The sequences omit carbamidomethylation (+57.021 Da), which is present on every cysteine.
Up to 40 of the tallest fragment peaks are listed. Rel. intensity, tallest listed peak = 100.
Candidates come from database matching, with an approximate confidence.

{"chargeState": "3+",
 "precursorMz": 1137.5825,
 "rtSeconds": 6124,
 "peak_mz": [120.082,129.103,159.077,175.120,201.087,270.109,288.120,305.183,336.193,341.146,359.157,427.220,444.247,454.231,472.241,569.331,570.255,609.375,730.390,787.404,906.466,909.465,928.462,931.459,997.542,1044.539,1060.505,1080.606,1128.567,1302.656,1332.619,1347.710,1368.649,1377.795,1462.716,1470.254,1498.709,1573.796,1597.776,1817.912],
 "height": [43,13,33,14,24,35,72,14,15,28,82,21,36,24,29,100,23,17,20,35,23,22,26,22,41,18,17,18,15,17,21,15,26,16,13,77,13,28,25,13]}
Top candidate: ASEALPELLRPVTPITNFEGSQSQDHSGIFGL (prob. 0.90)
Modifications: none | Precursor mass error: +3.0 ppm | Organism: Homo sapiens | Precursor neutral mass: 3409.726 Da
Explained peaks: [(120.082, "imm. F"), (159.077, "b2"), (201.087, "int(EA)"), (270.109, "b3-H2O"), (288.120, "b3"), (336.193, "y3"), (341.146, "b4-H2O"), (359.157, "b4"), (444.247, "a5"), (454.231, "b5-H2O"), (472.241, "b5"), (609.375, "int(PELLR)"), (730.390, "y7"), (1060.505, "y10"), (1080.606, "b10"), (1332.619, "y13"), (1470.254, "y27^2+")]

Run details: Taxon: Homo sapiens. Sample details: material: bladder tissue; method: LC-MS/MS, Q Exactive HF. The fragmentation method was HCD.